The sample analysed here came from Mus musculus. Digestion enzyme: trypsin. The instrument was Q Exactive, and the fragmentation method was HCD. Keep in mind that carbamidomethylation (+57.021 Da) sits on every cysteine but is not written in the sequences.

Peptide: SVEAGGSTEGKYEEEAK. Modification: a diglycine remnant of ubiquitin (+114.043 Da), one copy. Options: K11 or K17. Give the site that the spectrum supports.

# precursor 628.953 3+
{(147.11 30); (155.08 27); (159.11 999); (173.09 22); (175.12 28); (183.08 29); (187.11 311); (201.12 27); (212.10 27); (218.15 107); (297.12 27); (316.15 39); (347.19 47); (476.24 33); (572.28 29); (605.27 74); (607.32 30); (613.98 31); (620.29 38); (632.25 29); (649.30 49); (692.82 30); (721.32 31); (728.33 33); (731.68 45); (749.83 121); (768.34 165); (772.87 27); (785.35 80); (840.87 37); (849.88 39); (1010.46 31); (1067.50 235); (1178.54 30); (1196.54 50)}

With the modification on K11 there is a fit to y2 at 218.15, y3 at 347.19 and y5 at 605.27; with it on K17 there is not. Site assignment: K11 (SVEAGGSTEGK[GG]YEEEAK).

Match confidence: 99%
Matched peaks: 147.11 (y1), 218.15 (y2), 347.19 (y3), 476.24 (y4), 605.27 (y5), 768.34 (y6), 1067.50 (y8), 1196.54 (y9), 649.30 (y10 2+), 692.82 (y11 2+), 721.32 (y12 2+), 749.83 (y13 2+), 785.35 (y14 2+), 849.88 (y15 2+), 187.11 (b2), 316.15 (b3), 201.12 (y2-NH3), 1178.54 (y9-H2O), 840.87 (y15-H2O 2+), 159.11 (a2)